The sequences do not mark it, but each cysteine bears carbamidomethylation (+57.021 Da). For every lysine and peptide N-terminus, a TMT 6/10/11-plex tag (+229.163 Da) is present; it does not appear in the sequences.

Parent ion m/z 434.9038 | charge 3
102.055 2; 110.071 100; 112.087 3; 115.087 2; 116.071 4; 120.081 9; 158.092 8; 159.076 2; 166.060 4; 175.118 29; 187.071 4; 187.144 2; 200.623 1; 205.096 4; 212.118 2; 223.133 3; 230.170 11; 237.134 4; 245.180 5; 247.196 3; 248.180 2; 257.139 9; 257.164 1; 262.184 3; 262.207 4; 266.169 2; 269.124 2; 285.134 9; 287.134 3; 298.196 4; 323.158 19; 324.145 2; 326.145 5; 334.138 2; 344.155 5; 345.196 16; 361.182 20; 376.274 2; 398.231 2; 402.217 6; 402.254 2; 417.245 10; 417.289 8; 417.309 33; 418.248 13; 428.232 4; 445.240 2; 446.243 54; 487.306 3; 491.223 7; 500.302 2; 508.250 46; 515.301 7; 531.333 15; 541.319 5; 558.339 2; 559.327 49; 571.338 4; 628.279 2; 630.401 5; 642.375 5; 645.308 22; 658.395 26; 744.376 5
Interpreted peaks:
* 175.118 = y1 +R
* 361.182 = y3 +GE
* 508.250 = y4 +F
* 645.308 = y5 +H
* 323.158 = y5^2
* 744.376 = y6 +V
* 345.196 = b1 +D
* 446.243 = b2 +T
* 559.327 = b3 +I
* 658.395 = b4 +V
* 398.231 = b5^2 +H
* 158.092 = y1-NH3
* 287.134 = y2-NH3
* 344.155 = y3-NH3
* 491.223 = y4-NH3
* 628.279 = y5-NH3
* 428.232 = b2-H2O
* 541.319 = b3-H2O
* 418.248 = a2
* 531.333 = a3
* 630.401 = a4
* 159.076 = internal GE-CO
* 187.071 = internal GE
* 205.096 = internal FG
* 237.134 = internal VH
* 257.139 = internal HF-CO
* 285.134 = internal HF
* 334.138 = internal FGE
* 102.055 = immonium E
* 110.071 = immonium H
* 112.087 = immonium R-NH3
* 120.081 = immonium F
* 230.170 = cleaved tag
Call: DTIVHFGER
Chance of being right: 99%
Mods: only the fixed ones | Elemental formula: C55[13C]4H92N15[15N]O17 | Precursor error: -2.7 ppm | Intensity explained: 79% | Cleavages seen: 7 of 8 | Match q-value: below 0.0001 | Protein match: NAD-dependent protein deacetylase sirtuin-7 (Sirt7, Q8BKJ9) | Residues: 235-243 | Protein's organism: Mus musculus | Observed mass: 1301.690 Da

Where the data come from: The sample comes from Mus musculus. Sample conditions: material: CD4+ T cell blasts; extract: streptavidin affinity purification; mixed: p110δ-AviTag vs control pull-down, unstimulated vs TCR-stimulated. Digest: trypsin. Fragmentation: HCD; instrument: Q Exactive Plus.